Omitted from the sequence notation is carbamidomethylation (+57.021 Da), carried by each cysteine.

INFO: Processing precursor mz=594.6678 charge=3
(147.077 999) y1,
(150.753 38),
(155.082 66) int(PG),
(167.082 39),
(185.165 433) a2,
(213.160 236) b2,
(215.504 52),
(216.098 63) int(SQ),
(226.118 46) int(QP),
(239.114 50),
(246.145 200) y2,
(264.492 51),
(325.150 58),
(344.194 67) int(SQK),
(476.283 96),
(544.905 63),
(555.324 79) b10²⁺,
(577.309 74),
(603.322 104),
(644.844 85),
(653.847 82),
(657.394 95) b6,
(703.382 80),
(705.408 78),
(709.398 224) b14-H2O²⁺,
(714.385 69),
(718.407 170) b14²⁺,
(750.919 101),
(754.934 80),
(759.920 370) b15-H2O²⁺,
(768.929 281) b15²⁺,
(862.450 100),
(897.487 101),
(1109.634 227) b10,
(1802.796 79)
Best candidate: IVSQKTPRAQPGATTVQ - high
Formula: C76H132N24O25
Calculated mass: 1780.9795 Da
Error: +1.1 ppm
Share of listed intensity explained: 71%
Cleavages seen: 6 of 16
From protein: 5'-3' exonuclease PLD4 (Pld4, Q8BG07)
Protein positions: 457-473
Taxon: Mus musculus
Neutral mass: 1780.982 Da
Order not fixed by the main ion series: I1-V2, S3-T6, P7-Q10, P11-T14

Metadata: Enzyme field: none; sample not digested. Data acquired on Q Exactive.